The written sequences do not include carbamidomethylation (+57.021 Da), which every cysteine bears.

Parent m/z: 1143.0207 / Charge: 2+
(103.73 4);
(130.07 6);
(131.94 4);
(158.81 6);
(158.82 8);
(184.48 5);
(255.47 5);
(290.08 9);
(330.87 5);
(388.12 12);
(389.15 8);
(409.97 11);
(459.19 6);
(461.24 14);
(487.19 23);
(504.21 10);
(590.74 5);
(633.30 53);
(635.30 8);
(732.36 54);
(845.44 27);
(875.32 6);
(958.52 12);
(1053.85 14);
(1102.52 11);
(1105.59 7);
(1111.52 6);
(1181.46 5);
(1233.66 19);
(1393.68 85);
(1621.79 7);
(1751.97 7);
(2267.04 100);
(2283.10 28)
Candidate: QM[+15.9949]EVCEVCGAFLIVGDAQSR (0.99)
Elemental formula: C94H153N27O33S3
Theoretical neutral mass: 2284.0286 Da
Mass error: -0.8 ppm
Cleavages seen: 10 of 19
From protein: Luc7-like protein 3 (LUC7L3, O95232)
Position in protein: 188-207
Taxon: Homo sapiens
Order not shown by the fragments: Q1-V4, E6-V7, G9-A10, G15-D16, A17-R20
Peak annotations: y4 461.24; y6 633.30; y7 732.36; y8 845.44; y9 958.52; y10 1105.59; y12 1233.66; y13 1393.68; y15 1621.79; b4 504.21; b3-NH3 388.12; b4-NH3 487.19; b7-NH3 875.32; internal CE 290.08; internal EVC 389.15

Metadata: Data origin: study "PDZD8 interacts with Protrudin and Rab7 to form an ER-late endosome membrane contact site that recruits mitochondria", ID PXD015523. The sample comes from Homo sapiens. Proteins were subjected to digestion with trypsin. MS/MS acquired on Q Exactive Plus. Peaks come from MaxQuant's processed lists, in which most multiply charged fragments are given as 1+.